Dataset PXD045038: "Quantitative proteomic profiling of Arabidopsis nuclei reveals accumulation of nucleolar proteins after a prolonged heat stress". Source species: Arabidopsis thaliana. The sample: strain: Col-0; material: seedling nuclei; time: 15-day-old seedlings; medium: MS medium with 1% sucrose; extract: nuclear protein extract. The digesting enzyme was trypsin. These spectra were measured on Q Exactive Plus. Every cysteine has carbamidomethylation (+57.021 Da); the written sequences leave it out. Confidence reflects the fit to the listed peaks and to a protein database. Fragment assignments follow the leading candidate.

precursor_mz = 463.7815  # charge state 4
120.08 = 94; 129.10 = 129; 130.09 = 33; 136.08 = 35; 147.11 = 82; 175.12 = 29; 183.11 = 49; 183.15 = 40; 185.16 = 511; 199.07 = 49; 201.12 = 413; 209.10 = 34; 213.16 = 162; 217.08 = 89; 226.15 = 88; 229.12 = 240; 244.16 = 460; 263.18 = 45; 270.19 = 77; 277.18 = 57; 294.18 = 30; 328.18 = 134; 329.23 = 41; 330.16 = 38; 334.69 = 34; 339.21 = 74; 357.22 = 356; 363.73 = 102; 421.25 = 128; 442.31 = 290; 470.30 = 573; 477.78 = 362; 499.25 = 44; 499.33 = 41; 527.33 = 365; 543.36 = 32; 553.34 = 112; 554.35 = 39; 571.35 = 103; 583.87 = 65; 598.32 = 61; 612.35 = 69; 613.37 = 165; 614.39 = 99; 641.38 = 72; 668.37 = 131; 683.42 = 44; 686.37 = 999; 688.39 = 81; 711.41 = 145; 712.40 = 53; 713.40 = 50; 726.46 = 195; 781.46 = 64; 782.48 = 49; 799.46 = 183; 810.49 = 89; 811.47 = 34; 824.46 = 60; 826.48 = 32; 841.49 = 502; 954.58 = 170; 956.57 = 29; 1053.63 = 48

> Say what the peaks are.
147.11,y1+ +K
244.16,y2+ +P
499.33,y4+ +RV
613.37,y5+ +N
726.46,y6+ +I
363.73,y6++
841.49,y7+ +D
421.25,y7++
954.58,y8+ +I
477.78,y8++
1053.63,y9+ +V
527.33,y9++
583.87,y10++ +I
641.38,y11++ +D
270.19,b2+ +RL
357.22,b3+ +S
470.30,b4+ +L
571.35,b5+ +T
686.37,b6+ +D
799.46,b7+ +I
129.10,y1-H2O+
130.09,y1-NH3+
226.15,y2-H2O+
824.46,y7-NH3+
339.21,b3-H2O+
553.34,b5-H2O+
277.18,b5-H2O++
668.37,b6-H2O+
334.69,b6-H2O++
781.46,b7-H2O+
329.23,a3+
442.31,a4+
543.36,a5+
183.11,internal-LS-H2O
185.16,internal-IV-CO
199.07,internal-TD-H2O
201.12,internal-LS
213.16,internal-IV
217.08,internal-TD
229.12,internal-DI
328.18,internal-DIV
330.16,internal-LTD

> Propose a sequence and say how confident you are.
* RLSLTDIVIDINRVPK, probability 0.99